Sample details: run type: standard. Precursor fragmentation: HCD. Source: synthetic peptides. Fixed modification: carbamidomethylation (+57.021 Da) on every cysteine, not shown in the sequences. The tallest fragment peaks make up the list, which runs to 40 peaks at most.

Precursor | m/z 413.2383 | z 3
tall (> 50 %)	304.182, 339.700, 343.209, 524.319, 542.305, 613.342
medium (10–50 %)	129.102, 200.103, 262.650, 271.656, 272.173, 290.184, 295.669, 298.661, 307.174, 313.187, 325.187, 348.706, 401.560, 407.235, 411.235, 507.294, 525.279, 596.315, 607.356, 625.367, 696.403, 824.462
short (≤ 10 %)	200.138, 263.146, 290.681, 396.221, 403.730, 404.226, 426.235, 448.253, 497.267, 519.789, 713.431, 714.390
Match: KAPNLTAQAAPR (confidence 99%)
Modified residues: none | Elemental formula: C53H92N18O16 | Monoisotopic mass: 1236.6939 Da
Peak identities:
542.305  y5
304.182  b6-H2O++
613.342  y6
343.209  y3
524.319  b5
339.700  b7-H2O++
625.367  b6
696.403  b7
607.356  b6-H2O
411.235  b4
272.173  y2
313.187  b6++
407.235  prec-H2O+++
271.656  y5++
596.315  y6-NH3
525.279  y5-NH3
200.103  AQ internal
307.174  y6++
824.462  b8
298.661  y6-NH3++
348.706  b7++
507.294  b5-NH3
325.187  PNL internal
714.390  y7
263.146  y5-NH3++
448.253  b9++
519.789  y10++
426.235  PNLT internal
404.226  b8-NH3++
403.730  b8-H2O++
200.138  b2